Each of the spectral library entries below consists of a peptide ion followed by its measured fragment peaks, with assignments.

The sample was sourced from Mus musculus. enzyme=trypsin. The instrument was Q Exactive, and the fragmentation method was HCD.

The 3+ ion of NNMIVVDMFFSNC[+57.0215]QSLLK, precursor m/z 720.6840
• 184.072 / 10
• 201.125 / 10 "int(SL)"
• 212.067 / 15 "b2-NH3"
• 213.888 / 8
• 219.823 / 10
• 229.094 / 75 "b2"
• 229.115 / 10
• 241.999 / 10
• 260.195 / 15 "y2"
• 285.094 / 11
• 309.721 / 11
• 344.199 / 15 "int(MIV)"
• 348.097 / 13
• 360.134 / 86 "b3"
• 364.143 / 14
• 427.194 / 56
• 434.525 / 11
• 442.172 / 16
• 460.315 / 18 "y4"
• 473.221 / 29 "b4"
• 572.285 / 27 "b5"
• 743.012 / 14
• 748.405 / 23 "y6"
• 786.390 / 23 "b7"
• 949.479 / 100 "y8"
• 978.246 / 16
• 1096.553 / 64 "y9"
Match probability: 99%

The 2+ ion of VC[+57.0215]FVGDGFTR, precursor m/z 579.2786
• 84.045 / 19
• 84.082 / 16
• 86.097 / 100
• 92.328 / 11
• 101.072 / 26
• 102.056 / 8
• 110.072 / 22
• 117.103 / 32
• 120.081 / 48 "immonium F"
• 129.103 / 30
• 133.043 / 24 "immonium C(cam)"
• 136.076 / 25
• 143.118 / 7
• 147.113 / 23
• 173.092 / 4
• 173.130 / 4
• 175.120 / 18 "y1"
• 179.151 / 4
• 183.114 / 4
• 183.150 / 9
• 187.145 / 8
• 189.088 / 5
• 190.101 / 4
• 200.140 / 4
• 211.144 / 6
• 212.103 / 5
• 215.140 / 5
• 219.151 / 5
• 225.100 / 5
• 232.111 / 19 "a2"
• 234.125 / 18
• 243.081 / 19
• 257.141 / 4
• 260.107 / 36 "b2"
• 280.111 / 15
• 291.167 / 6
• 308.106 / 7
• 316.167 / 8
• 343.162 / 6
• 400.200 / 5
• 407.175 / 17 "b3"
• 446.276 / 5
• 466.194 / 5
• 477.267 / 6
• 480.256 / 34 "y4"
• 513.281 / 5
• 545.341 / 14
• 642.588 / 5
• 652.310 / 46 "y6"
• 656.261 / 20
• 658.422 / 19
• 751.376 / 32 "y7"
• 755.339 / 14
• 771.500 / 9
• 829.431 / 7
• 854.398 / 6
• 881.463 / 6
• 894.426 / 5
• 898.440 / 58 "y8"
• 981.637 / 5
Match probability: 99%